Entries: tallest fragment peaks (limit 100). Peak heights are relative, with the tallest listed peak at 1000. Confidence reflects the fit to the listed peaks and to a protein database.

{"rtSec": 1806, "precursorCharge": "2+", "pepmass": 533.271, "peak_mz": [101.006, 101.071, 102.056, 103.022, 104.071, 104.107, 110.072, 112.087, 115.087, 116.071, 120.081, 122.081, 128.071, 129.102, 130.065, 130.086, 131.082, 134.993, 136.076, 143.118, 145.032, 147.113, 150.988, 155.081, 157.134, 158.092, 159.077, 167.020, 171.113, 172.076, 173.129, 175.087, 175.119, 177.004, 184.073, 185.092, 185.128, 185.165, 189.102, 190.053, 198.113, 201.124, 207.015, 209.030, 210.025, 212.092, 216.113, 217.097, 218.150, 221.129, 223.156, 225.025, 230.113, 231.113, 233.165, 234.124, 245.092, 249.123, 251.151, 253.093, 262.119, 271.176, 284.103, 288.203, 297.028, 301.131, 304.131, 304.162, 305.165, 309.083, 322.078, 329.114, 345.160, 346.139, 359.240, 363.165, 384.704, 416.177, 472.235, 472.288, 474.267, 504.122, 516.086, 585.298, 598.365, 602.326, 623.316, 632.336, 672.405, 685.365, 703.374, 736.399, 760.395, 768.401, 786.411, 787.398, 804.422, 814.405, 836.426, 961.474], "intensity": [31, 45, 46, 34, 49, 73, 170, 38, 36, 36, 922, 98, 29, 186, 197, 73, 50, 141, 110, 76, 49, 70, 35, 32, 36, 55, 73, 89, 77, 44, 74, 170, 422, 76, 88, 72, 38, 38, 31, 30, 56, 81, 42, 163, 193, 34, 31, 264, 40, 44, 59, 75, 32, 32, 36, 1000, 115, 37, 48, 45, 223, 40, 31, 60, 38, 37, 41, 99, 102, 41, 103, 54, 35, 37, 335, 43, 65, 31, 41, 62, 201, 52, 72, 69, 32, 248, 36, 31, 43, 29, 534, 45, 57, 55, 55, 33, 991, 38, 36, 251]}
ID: NFTTQDALR (confident, 99%)
Modifications: none
Monoisotopic mass: 1064.5251 Da
Cleavages seen: 7 of 8
Neutral mass: 1064.527 Da
Order not shown by the fragments: N1-F2
Assignments: 101.071 immonium Q, 112.087 immonium R-NH3, 120.081 immonium F, 157.134 int AL-CO, 158.092 y1-NH3, 175.119 y1, 185.128 int AL, 221.129 int FT-CO, 230.113 int TQ, 231.113 int FT-H2O, 234.124 a2, 245.092 b2-NH3, 249.123 int FT, 262.119 b2, 271.176 y2-NH3, 288.203 y2, 345.160 b3-H2O, 346.139 b3-NH3, 359.240 y3, 363.165 b3, 416.177 int TQDA, 474.267 y4, 585.298 y5-NH3, 602.326 y5, 685.365 y6-H2O, 703.374 y6, 786.411 y7-H2O, 787.398 y7-NH3, 804.422 y7

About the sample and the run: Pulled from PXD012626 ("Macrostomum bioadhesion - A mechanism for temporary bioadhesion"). Source organism: Macrostomum lignano. Sample details: strain: DV1. Peptides were generated by digestion with trypsin. Acquisition: HCD on Q Exactive.